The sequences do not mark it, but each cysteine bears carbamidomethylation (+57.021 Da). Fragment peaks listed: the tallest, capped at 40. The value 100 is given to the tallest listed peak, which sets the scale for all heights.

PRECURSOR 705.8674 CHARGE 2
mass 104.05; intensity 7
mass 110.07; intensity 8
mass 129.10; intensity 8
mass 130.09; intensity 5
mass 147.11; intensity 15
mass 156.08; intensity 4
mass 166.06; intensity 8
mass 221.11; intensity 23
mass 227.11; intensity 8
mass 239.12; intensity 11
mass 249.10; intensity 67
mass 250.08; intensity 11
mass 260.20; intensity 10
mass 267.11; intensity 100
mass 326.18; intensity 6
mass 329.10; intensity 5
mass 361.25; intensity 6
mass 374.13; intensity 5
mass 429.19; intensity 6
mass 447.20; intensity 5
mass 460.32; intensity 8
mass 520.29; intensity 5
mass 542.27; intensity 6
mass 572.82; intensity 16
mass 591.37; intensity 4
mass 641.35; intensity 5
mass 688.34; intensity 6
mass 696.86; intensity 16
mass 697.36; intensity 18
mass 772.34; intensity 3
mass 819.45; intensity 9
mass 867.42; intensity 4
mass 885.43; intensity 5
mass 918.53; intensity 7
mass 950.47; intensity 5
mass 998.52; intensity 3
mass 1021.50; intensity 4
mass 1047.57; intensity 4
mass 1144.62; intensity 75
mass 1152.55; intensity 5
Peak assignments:
* 110.07 = imm H
* 129.10 = y1-18
* 130.09 = y1-17
* 147.11 = y1
* 227.11 = int. PE
* 239.12 = a2
* 249.10 = b2-18
* 260.20 = y2
* 267.11 = b2
* 326.18 = int. PEV
* 460.32 = y4
* 572.82 = y10(2+)
* 641.35 = y11(2+)
* 696.86 = precursor-18(2+)
* 697.36 = precursor-17(2+)
* 819.45 = y7
* 918.53 = y8
* 1047.57 = y9
* 1144.62 = y10
Assignment: EHPEVTEESLIK
Match probability: 0.99
Molecular formula: C61H99N15O23; Precursor error: +11.6 ppm; Bonds covered: 8 of 11; Protein match: L-lactate dehydrogenase (ldh, A0AAW9JV33); Location: 204-215; Neutral mass: 1409.720 Da; Order not shown by the fragments: T6-E8, S9-L10

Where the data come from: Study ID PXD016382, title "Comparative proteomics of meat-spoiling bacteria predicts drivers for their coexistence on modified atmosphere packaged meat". Recorded for this sample: material: bacterial cells; medium: meat simulation medium; time: exponential growth phase. Proteolysis was carried out with trypsin. How were the spectra acquired? On Q Exactive HF-X, using HCD.